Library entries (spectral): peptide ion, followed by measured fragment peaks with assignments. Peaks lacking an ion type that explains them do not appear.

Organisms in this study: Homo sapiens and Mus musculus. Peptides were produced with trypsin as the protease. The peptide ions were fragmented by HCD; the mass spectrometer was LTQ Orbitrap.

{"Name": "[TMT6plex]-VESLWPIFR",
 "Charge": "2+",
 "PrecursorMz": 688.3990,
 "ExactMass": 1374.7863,
 "mz": [120.081, 158.092, 159.091, 175.119, 183.149, 211.144, 230.170, 284.139, 300.170, 301.243, 305.160, 312.155, 322.187, 329.238, 330.166, 358.212, 397.223, 430.287, 458.281, 515.297, 517.318, 527.302, 532.323, 545.313, 630.402, 640.386, 658.396, 679.394, 701.376, 718.402, 816.480, 831.485, 844.475, 918.517, 941.527, 1029.549, 1047.559, 1054.609],
 "intensity": [124, 114, 434, 563, 224, 160, 686, 32, 32, 253, 286, 34, 116, 234, 32, 62, 54, 67, 254, 323, 72, 81, 316, 511, 225, 146, 1000, 41, 96, 144, 211, 92, 775, 387, 59, 48, 419, 81],
 "ion": ["imm F", "y1-NH3", "imm W", "y1", "internal PI-CO", "internal PI", "tag ion", "internal WP", "internal LW", "a1", "y2-NH3", "internal ESL-H2O", "y2", "b1", "internal ESL", "internal PIF", "internal LWP", "a2", "b2", "y4-NH3", "a3", "b3-H2O", "y4", "b3", "a4", "b4-H2O", "b4", "parent-H2O^2+", "y5-NH3", "y5", "a5", "y6", "b5", "y7", "b6", "y8-H2O", "y8", "b7"]}
Conf.: 0.99